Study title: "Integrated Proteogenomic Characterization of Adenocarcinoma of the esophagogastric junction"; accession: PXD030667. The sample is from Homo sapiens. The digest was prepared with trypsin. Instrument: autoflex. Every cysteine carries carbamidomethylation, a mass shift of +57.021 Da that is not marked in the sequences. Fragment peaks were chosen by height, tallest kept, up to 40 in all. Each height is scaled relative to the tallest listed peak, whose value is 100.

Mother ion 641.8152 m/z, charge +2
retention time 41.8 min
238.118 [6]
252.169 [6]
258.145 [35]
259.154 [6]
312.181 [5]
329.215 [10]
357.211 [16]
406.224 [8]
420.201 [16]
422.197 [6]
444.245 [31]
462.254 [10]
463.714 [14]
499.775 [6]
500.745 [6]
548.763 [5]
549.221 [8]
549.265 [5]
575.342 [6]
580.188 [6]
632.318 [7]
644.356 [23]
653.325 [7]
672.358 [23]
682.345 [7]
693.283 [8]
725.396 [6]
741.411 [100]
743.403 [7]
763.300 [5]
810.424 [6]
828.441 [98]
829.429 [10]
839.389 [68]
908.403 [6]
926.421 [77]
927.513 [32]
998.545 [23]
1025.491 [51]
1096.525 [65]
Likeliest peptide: SVAVSPS[Phospho]LDLSK
ID confidence: 99%
PTMs: phosphorylation on S7
Molecular formula: C52H92N13O22P
Precursor mass error: -4.6 ppm
Backbone bonds with an ion: 6 of 11
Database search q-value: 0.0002
Protein's organism: Homo sapiens
Precursor neutral mass: 1281.616 Da
Residues the ladder does not order: S1-V2, P6-S7, D9-K12
Annotated peaks:
m/z 258.145: b3
m/z 329.215: y3-H2O
m/z 357.211: b4
m/z 420.201: y7++
m/z 444.245: b5
m/z 462.254: y4
m/z 463.714: y8++
m/z 499.775: y10-H3PO4++
m/z 548.763: y10++
m/z 549.265: y10++ M+1
m/z 575.342: y5
m/z 644.356: y6-H3PO4
m/z 693.283: PS[Phospho]LDLS internal
m/z 741.411: y7-H3PO4
m/z 828.441: y8-H3PO4
m/z 839.389: y7
m/z 908.403: y8-H2O
m/z 926.421: y8
m/z 927.513: y9-H3PO4
m/z 998.545: y10-H3PO4
m/z 1025.491: y9
m/z 1096.525: y10